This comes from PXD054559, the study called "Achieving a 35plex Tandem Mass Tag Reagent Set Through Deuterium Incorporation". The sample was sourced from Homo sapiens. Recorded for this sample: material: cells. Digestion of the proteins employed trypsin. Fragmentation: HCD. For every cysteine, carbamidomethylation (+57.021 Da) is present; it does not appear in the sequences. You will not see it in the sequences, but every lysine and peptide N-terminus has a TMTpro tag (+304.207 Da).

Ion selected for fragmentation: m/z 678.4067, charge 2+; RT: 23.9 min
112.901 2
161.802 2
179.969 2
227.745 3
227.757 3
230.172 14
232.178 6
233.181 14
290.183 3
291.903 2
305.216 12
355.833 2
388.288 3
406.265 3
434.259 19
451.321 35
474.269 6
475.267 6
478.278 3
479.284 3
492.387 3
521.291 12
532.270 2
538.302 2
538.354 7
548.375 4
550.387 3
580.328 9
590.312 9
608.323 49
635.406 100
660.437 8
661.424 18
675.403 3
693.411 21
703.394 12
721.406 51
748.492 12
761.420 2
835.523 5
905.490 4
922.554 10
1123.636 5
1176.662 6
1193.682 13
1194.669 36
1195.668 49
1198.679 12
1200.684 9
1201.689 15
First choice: ESSLPSK, 0.99
PTMs: only the fixed ones
Molecular formula: C47[13C]14H104N10[15N]4O19
Precursor mass error: +2.6 ppm
Intensity explained: 58%
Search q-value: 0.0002
Species: Homo sapiens
Fragment annotation: 305.216 = cleaved tag; 406.265 = a1; 434.259 = b1; 451.321 = y1; 521.291 = b2; 538.354 = y2; 580.328 = a3; 590.312 = b3-H2O; 608.323 = b3; 635.406 = y3; 693.411 = a4; 703.394 = b4-H2O; 721.406 = b4; 748.492 = y4; 835.523 = y5; 905.490 = b6; 922.554 = y6